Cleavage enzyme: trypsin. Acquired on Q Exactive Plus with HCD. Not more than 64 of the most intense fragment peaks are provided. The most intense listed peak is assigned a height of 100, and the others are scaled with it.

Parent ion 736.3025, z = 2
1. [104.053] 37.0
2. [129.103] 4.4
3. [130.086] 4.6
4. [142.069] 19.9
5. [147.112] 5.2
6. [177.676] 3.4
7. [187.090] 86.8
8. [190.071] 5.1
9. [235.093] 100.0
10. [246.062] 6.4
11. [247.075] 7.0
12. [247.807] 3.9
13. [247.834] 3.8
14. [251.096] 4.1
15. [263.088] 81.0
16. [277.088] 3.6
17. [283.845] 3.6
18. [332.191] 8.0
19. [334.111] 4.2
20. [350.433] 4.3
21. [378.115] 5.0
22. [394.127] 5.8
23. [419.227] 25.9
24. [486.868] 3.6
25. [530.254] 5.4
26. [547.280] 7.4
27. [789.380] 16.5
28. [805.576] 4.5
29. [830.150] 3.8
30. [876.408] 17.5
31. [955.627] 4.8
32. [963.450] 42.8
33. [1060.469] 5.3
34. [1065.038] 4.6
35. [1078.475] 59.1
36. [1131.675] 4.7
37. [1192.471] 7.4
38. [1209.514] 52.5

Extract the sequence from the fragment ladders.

Neutral mass 1470.590 Da (precursor m/z 736.3025, 2+).

y ions in order from the C-terminus, measured from water plus a proton (19.018):
y1 147.112: +128.094 = K
y3 332.191: +185.079 = possibly A + N, or G + Q (order not shown)
y4 419.227: +87.036 = S
y5 547.280: +128.053 = Q
y7 789.380: +242.100 = possibly N + Q (order not shown)
y8 876.408: +87.028 = S
y9 963.450: +87.042 = S
y10 1078.475: +115.025 = D
y11 1209.514: +131.039 = M
Taking the last y ion from MH+ leaves 262.08 = possibly D + F, or M + M (order not shown)

From the N-terminus, the b series, with one proton (1.007) as its origin:
b2 263.088: +262.081 = possibly D + F, or D + M(+15.99), or M + M (order not shown)
b3 394.127: +131.039 = M

Partial sequence: [262.081]MDSS[242.100]QS[185.079]K.

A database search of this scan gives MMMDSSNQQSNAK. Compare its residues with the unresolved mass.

262.081 Da is MM, whose residues add up to 262.081.
242.100 Da is NQ, whose residues add up to 242.102.
185.079 Da is NA, whose residues add up to 185.080.
Calculated mass 1470.590 Da; observed 1470.590 Da.

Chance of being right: 99%
Labelled peaks: imm(M) = 104.053 | y1-H2O = 129.103 | y1-NH3 = 130.086 | y1 = 147.112 | a2 = 235.093 | internal-MD = 247.075 | b2 = 263.088 | y3 = 332.191 | internal-MMD = 378.115 | b3 = 394.127 | y4 = 419.227 | y5-NH3 = 530.254 | y5 = 547.280 | y7 = 789.380 | y8 = 876.408 | y9 = 963.450 | y10-H2O = 1060.469 | y10 = 1078.475 | y11-NH3 = 1192.471 | y11 = 1209.514